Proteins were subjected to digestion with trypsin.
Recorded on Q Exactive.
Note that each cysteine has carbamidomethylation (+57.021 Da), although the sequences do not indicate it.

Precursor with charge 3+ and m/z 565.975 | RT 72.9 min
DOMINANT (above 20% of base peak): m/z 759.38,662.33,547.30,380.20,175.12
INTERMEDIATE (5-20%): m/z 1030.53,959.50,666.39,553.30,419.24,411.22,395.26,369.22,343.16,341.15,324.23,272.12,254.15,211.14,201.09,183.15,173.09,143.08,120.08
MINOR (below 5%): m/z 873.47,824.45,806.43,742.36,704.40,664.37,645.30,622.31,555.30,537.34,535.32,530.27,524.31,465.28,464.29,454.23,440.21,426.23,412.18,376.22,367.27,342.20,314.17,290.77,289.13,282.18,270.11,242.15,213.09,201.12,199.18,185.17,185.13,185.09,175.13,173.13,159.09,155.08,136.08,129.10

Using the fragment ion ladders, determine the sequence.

Precursor m/z 565.975, charge 3+, neutral mass 1694.903 Da.

Start at 19.018 (water plus a proton) and follow the y series from the C-terminus:
y1 175.12: +156.10 = R
y3 419.24: +244.12 = a gap that could be F + P, or L/I + M
y? 547.30: +128.06 = a gap that could be Q, or A + G
y? 662.33: +115.03 = D
y? 759.38: +97.05 = P
y? 959.50: +200.12 = a gap that could be L/I + S, or T + V
y? 1030.53: +71.03 = A
From the end of the y ladder to the whole peptide (MH+): 665.38 = a gap, not read here

Here is the b series, read from the N-terminus and starting from a proton (1.007):
b2 143.08: +142.07 = a mass that would fit A + A
b3 272.12: +129.04 = E
b4 343.16: +71.04 = A
b5 440.21: +97.05 = P
b6 553.30: +113.09 = L/I
b7 666.39: +113.09 = L/I
b9 824.45: +158.06 = a gap that could be A + S, or G + T

Given the precursor mass, the b ion at 824.45 and the y ion at 959.50 break bonds that are 87.03 apart: S
Given the precursor mass, the b ion at 824.45 and the y ion at 759.38 break bonds that are 113.09 apart: L/I

Partial sequence: [142.07 Da]EAPLLASLPD[128.06 Da][244.12 Da]R. Mass does not tell L from I, so L stands for either.

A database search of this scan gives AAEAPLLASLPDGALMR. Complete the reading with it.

142.07 = AA (calculated 142.074)
128.06 = GA (calculated 128.059)
244.12 = LM (calculated 244.125)
Its calculated mass is 1694.903 Da, and the precursor gives 1694.903.

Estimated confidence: 0.99
Marked peaks: 759.38: y(7), 547.30: y(5), 380.20: y(7)++, 662.33: y(6), 175.12: y(1), 211.14: int(PL), 395.26: int(APLL), 324.23: int(PLL), 143.08: b(2), 201.09: int(AE), 553.30: b(6), 183.15: int(PL-CO), 666.39: b(7), 272.12: b(3), 343.16: b(4), 341.15: int(PDGA), 1030.53: y(10), 959.50: y(9), 411.22: int(EAPL), 419.24: y(3), 173.09: int(AE-CO), 213.09: int(PD), 282.18: int(APL), 742.36: y(7)-NH3, 824.45: b(9), 270.11: int(PDG), 289.13: y(2)-NH3, 645.30: y(6)-NH3, 440.21: b(5), 530.27: y(5)-NH3, 242.15: int(GAL), 185.09: int(PD-CO), 454.23: int(PDGAL), 173.13: int(SL-CO), 185.13: int(LA), 201.12: int(SL)